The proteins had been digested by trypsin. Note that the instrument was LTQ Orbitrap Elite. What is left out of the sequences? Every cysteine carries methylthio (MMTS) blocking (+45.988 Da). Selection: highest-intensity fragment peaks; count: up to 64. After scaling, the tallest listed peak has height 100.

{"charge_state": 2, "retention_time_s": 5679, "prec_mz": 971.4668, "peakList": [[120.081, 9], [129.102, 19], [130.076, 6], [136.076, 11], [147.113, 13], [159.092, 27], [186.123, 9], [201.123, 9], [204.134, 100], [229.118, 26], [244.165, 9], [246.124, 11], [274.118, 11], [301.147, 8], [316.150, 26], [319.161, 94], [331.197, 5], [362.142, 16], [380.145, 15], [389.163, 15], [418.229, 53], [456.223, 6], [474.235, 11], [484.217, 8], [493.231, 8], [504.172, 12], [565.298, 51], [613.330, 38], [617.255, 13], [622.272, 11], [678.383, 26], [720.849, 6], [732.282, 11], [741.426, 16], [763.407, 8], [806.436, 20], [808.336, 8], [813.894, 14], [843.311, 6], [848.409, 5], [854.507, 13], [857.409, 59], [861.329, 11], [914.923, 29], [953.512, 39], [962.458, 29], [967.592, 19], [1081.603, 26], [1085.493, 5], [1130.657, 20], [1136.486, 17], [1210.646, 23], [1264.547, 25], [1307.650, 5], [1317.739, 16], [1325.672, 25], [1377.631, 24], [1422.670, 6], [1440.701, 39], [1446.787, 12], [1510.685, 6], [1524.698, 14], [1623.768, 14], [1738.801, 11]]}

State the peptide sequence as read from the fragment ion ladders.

For precursor m/z 971.4668 and charge 2+: neutral mass 1940.919 Da.

y fragments, read from the C-terminus, starting with one water and one proton (19.018):
y1 147.113: +128.095 = K
y2 204.134: +57.021 = G
y3 319.161: +115.027 = D
y4 418.229: +99.068 = V
y5 565.298: +147.069 = F
y6 678.383: +113.085 = L/I
y7 806.436: +128.053 = Q
y8 953.512: +147.076 = F
y9 1081.603: +128.091 = K
y10 1210.646: +129.043 = E
y11 1325.672: +115.026 = D
y12 1440.701: +115.029 = D
Mass difference, last y ion to MH+: 501.23 = a gap that this step does not resolve

b ladder as read from the N-terminus, with a proton (1.007) as the base:
b2 229.118: +228.111 = a mass that would fit D + L/I, or E + V, or M + P
b3 316.150: +87.032 = S
b5 617.255: +301.105 = a mass that would fit D + W
b6 732.282: +115.027 = D
b7 861.329: +129.047 = E
b9 1136.486: +275.157 = a mass that would fit F + K
b10 1264.547: +128.061 = Q
b11 1377.631: +113.084 = L/I
b12 1524.698: +147.067 = F
b13 1623.768: +99.070 = V
b14 1738.801: +115.033 = D
MH+ - H2O - last b ion: 185.11 = a mass that would fit G + K

Across the two ladders, b 316.150 to the complement of y 1440.701: 186.08 = W

These singly charged ions give only part of the sequence: [228.111 Da]SWDDEKFQLFVDGK. Leu and Ile weigh the same, so both are written L.

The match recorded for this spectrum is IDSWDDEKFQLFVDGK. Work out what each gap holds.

ID weighs 228.111, for the gap of 228.111.
Calculated mass 1940.916 Da; observed 1940.919 Da.

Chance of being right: 99%
Fragment annotation:
ion	m/z
y2+	204.13
y3+	319.16
y14++	857.41
y4+	418.23
y5+	565.30
y8+	953.51
y12+	1440.70
prec-H2O++	962.46
y15++	914.92
Imm-W	159.09
b3+	316.15
b2+	229.12
y9+	1081.60
y6+	678.38
y11+	1325.67
b10+	1264.55
b11+	1377.63
y10+	1210.65
y7+	806.44
y1-H2O+	129.10
b9+	1136.49
b12+	1524.70
y13++	813.89
b13+	1623.77
y1+	147.11
b5+	617.26
int(DSWD)	504.17
b6+	732.28
int(SW)	274.12
b14+	1738.80
int(SW-CO)	246.12
b7+	861.33
Imm-F	120.08
y2-H2O+	186.12
a2+	201.12
y3-H2O+	301.15
b4-H2O+	484.22
b7-H2O+	843.31
y12++	720.85
y14-H2O++	848.41